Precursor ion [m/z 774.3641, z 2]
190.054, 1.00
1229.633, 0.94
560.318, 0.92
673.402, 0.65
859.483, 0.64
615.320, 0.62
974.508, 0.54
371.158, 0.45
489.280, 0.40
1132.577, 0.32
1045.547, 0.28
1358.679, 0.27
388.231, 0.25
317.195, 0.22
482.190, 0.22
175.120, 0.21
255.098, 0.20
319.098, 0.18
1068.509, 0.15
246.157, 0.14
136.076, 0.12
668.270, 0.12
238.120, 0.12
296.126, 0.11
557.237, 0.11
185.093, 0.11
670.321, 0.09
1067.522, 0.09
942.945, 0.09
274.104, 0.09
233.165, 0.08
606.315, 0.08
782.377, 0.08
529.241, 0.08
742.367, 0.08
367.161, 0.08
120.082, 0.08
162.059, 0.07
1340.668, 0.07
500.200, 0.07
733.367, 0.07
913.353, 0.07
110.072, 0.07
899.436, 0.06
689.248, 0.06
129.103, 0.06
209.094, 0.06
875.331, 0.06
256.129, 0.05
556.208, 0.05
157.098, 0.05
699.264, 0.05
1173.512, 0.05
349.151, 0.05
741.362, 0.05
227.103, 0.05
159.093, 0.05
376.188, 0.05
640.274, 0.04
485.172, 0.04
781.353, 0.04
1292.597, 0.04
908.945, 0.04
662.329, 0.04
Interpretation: [Acetyl]-M[Oxidation]EPSADWLATAAAR
Posterior probability: 0.99
Could also be: n/a
Molecular formula: C66H102N18O23S
Calculated monoisotopic mass: 1546.7086 Da
Error: +3.3 ppm
From protein: Cyclin-dependent kinase inhibitor 2A (CDKN2A, P42771)
Taxon: Homo sapiens
Residues whose order the peaks leave open: none
Fragment assignments:
190.054, 1.00 = b1
1229.633, 0.94 = y12
560.318, 0.92 = y6
673.402, 0.65 = y7
859.483, 0.64 = y8
615.320, 0.62 = y12 2+
974.508, 0.54 = y9
371.158, 0.45 = internal PSAD
489.280, 0.40 = y5
1132.577, 0.32 = y11
1045.547, 0.28 = y10
1358.679, 0.27 = y13
388.231, 0.25 = y4
317.195, 0.22 = y3
482.190, 0.22 = n/a
175.120, 0.21 = y1
255.098, 0.20 = b2-CH4SO
319.098, 0.18 = b2
1068.509, 0.15 = n/a
246.157, 0.14 = y2
136.076, 0.12 = n/a
668.270, 0.12 = n/a
238.120, 0.12 = internal PSA-H2O
296.126, 0.11 = n/a
557.237, 0.11 = internal PSADW
185.093, 0.11 = internal PS
670.321, 0.09 = internal PSADWL
1067.522, 0.09 = n/a
942.945, 0.09 = n/a
274.104, 0.09 = internal SAD
233.165, 0.08 = n/a
606.315, 0.08 = y12-H2O 2+
782.377, 0.08 = n/a
529.241, 0.08 = n/a
742.367, 0.08 = parent-CH4SO 2+
367.161, 0.08 = n/a
120.082, 0.08 = n/a
162.059, 0.07 = a1
1340.668, 0.07 = y13-H2O
500.200, 0.07 = n/a
733.367, 0.07 = n/a
913.353, 0.07 = n/a
110.072, 0.07 = n/a
899.436, 0.06 = n/a
689.248, 0.06 = b6
129.103, 0.06 = n/a
209.094, 0.06 = internal EP-H2O
875.331, 0.06 = b7
256.129, 0.05 = internal PSA
556.208, 0.05 = b5-H2O
157.098, 0.05 = internal PS-CO
699.264, 0.05 = n/a
1173.512, 0.05 = n/a
349.151, 0.05 = n/a
741.362, 0.05 = n/a
227.103, 0.05 = internal EP
159.093, 0.05 = immonium W
376.188, 0.05 = n/a
640.274, 0.04 = n/a
485.172, 0.04 = b4-H2O
781.353, 0.04 = n/a
1292.597, 0.04 = n/a
908.945, 0.04 = n/a
662.329, 0.04 = n/a

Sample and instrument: Source organism: Homo sapiens. Frag. method: HCD.